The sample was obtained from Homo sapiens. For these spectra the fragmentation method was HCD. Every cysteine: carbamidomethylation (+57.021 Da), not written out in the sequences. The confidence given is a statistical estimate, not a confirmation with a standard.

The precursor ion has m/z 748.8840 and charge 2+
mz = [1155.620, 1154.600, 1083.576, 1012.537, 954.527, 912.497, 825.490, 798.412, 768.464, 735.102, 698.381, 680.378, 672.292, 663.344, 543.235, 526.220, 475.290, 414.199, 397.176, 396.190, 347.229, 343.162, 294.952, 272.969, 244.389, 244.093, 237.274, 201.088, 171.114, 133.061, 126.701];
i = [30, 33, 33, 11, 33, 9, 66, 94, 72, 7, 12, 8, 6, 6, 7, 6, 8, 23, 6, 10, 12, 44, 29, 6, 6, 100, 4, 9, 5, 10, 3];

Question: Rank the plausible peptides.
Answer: {"DQVAEEGPPVQSLK": "very strong, 99%"}

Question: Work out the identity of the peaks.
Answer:
244.093,b2
768.464,y7
825.490,y8
343.162,b3
1154.600,y11
1083.576,y10
954.527,y9
414.199,b4
347.229,y3
396.190,b4-H2O
201.088,internal AE
475.290,y4
543.235,b5
672.292,b6
397.176,b4-NH3
526.220,b5-NH3
171.114,internal VA

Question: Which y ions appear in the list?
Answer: y3, y4, y7, y8, y9, y10 and y11.

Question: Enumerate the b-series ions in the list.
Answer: b2, b3, b4, b5 and b6.

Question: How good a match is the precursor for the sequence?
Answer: That is an error of +1.1 ppm, since the calculated m/z is 748.8832.

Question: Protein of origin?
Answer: HCLS1-binding protein 3 (HS1BP3, Q53T59), residues 174 to 187.